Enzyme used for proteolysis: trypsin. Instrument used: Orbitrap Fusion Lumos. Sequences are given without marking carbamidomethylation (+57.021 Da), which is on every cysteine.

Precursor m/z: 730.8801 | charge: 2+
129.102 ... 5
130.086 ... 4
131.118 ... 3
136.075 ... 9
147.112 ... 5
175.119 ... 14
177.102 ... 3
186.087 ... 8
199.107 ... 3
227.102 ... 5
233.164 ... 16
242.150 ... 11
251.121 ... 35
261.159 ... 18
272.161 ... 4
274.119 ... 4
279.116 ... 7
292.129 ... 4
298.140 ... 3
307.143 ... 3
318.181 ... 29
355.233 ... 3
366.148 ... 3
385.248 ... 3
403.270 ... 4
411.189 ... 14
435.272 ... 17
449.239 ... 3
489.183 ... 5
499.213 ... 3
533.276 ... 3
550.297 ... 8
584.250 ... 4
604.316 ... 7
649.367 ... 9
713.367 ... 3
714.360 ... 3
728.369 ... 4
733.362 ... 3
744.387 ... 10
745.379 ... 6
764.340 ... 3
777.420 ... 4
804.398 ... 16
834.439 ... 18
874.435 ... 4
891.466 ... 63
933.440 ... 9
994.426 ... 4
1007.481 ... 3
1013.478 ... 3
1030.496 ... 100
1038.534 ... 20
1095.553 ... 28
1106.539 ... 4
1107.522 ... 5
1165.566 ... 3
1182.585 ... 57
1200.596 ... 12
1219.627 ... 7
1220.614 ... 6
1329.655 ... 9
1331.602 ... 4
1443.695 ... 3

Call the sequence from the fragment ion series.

Neutral mass 1459.746 Da (precursor m/z 730.8801, 2+).

The y-ion series, read from the C-terminus, with a start of 19.018 (water plus a proton):
y1 175.119: +156.101 = R
y 533.276: +358.157 = an open gap
y 604.316: +71.040 = A
y 733.362: +129.046 = E
y 804.398: +71.036 = A
y 933.440: +129.042 = E
y 1030.496: +97.056 = P
y 1200.596: +170.100 = maybe A + V, or G + L/I; order not shown
Subtract the last y ion from the whole peptide (MH+): 260.16 = maybe F + L/I; order not shown

Here is the b series, read from the N-terminus and starting from a proton (1.007):
b2 261.159: +260.152 = maybe F + L/I; order not shown
b3 318.181: +57.022 = G

b 318.181 plus y 1030.496 differs from the neutral mass plus two protons by 113.08 = L/I

Together the steps give (260.152 Da)GLPEAEA(358.157 Da)R, with each open stretch written as its mass. L stands for leucine or isoleucine, which have the same mass.

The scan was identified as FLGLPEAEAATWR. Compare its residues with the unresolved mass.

- FL: calculated 260.152, observed 260.152
- ATW: calculated 358.164, observed 358.157
Whole peptide: calculated 1459.746 Da, measured 1459.746.

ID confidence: 99%
Labelled peaks: y1 = 175.12, internal PE-CO = 199.11, internal PE = 227.10, a2 = 233.16, b2 = 261.16, internal PEA = 298.14, b3 = 318.18, y4 = 533.28, y5 = 604.32, y6 = 733.36, y7 = 804.40, y8 = 933.44, y9-NH3 = 1013.48, y9 = 1030.50, y11-H2O = 1182.59, y11 = 1200.60
Apparently also in the isolation window: MFSGFGGQVDFIR, charge 2, m/z 730.85; its peaks: b2 = 279.12, b3 = 366.15, y3 = 435.27, y4 = 550.30, y5 = 649.37, y6 = 777.42, y8 = 891.47, y9 = 1038.53, y10 = 1095.55, y12 = 1329.66